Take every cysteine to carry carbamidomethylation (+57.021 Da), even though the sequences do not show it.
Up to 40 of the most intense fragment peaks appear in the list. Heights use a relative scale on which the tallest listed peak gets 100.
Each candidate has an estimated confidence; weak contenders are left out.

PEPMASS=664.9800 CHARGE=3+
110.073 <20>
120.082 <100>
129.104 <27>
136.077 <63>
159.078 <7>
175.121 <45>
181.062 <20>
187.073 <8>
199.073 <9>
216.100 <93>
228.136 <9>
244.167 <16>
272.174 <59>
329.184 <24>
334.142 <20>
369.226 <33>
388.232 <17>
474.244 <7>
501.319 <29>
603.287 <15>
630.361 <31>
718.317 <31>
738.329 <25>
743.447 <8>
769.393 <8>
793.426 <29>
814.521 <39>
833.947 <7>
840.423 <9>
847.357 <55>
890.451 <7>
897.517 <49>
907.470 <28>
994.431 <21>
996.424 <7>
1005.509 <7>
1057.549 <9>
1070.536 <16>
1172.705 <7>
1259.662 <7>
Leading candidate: KNYMSNPSYNYEIVNR via the M+1 peak [0.80] or another sequence or form [0.20]
Measured neutral mass: 1991.918 Da (M+1 peak)
Peak identities: imm Y (136.077), y1 (175.121), y3 (388.232), y4 (501.319), y5 (630.361), b6 (738.329), y6 (793.426), y7-NH3 (890.451), y7 (907.470), y8 (1070.536)

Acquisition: The sample under study is from Homo sapiens. The protease here was trypsin. Which fragmentation method? HCD.